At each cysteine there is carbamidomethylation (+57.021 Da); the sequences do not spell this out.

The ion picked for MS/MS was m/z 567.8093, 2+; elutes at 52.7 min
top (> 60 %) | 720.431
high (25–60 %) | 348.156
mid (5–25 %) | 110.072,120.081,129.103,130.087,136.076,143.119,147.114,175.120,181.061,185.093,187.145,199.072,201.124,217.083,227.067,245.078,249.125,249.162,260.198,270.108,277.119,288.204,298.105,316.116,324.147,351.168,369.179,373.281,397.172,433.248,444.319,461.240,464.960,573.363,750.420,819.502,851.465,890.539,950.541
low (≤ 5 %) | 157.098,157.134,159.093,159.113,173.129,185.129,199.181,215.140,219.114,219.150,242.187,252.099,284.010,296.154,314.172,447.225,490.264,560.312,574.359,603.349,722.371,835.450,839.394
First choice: EDAVFEAILK [secure, 99%]
Modified residues: none
Chemical formula: C52H83N11O17
Theoretical neutral mass: 1133.5968 Da
Mass error: +6.3 ppm
Matched intensity: 61%
Protein's organism: Homo sapiens
Peak annotations:
  147.114 y1 +K
  260.198 y2 +L
  373.281 y3 +I
  444.319 y4 +A
  573.363 y5 +E
  720.431 y6 +F
  819.502 y7 +V
  890.539 y8 +A
  245.078 b2 +ED
  316.116 b3 +A
  129.103 y1-18
  130.087 y1-17
  242.187 y2-18
  227.067 b2-18
  298.105 b3-18
  397.172 b4-18
  217.083 a2
  157.134 internal AI-28
  185.129 internal AI
  249.125 internal FE-28
  277.119 internal FE
  314.172 internal EAI
  348.156 internal FEA
  447.225 internal AVFE
  461.240 internal FEAI
  120.081 immonium F

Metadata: The sample was prepared from Homo sapiens. Frag. method: HCD.